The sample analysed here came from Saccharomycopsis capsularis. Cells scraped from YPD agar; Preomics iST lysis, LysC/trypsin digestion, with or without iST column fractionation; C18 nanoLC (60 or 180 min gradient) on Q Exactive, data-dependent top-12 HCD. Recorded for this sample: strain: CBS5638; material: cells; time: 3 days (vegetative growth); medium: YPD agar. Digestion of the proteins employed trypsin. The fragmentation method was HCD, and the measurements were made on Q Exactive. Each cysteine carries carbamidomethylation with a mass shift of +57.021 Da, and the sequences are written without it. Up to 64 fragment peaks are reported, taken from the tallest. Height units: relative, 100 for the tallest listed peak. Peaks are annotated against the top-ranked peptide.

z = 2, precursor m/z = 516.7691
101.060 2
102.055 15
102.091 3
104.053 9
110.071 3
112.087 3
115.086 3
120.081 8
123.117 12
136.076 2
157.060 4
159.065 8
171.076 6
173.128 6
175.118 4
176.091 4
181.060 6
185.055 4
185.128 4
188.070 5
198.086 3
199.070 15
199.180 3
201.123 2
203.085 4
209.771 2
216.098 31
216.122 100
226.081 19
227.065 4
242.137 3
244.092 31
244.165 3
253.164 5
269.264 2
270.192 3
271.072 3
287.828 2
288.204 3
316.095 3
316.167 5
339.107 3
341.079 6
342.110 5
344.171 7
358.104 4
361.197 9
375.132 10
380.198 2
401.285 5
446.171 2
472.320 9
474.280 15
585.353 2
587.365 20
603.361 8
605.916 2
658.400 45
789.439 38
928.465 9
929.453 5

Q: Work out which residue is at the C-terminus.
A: W, that is, tryptophan.

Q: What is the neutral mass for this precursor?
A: That works out to 1031.524 Da: (m/z − 1.00728) × 2.

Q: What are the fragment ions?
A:
ion	m/z
y2	361.197
y3	474.280
y4	587.365
y5	658.400
y6	789.439
b2	244.092
b3	375.132
b4	446.171
y2-NH3	344.171
b2-H2O	226.081
b2-NH3	227.065
b3-NH3	358.104
a2	216.098
internal AL	185.128
internal MA	203.085
internal LR	270.192
internal MAL	316.167
imm. E	102.055
imm. M	104.053
imm. R-NH3	112.087

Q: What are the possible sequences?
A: NEMALLRW [0.99]

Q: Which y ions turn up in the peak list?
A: y2, y3, y4, y5 and y6.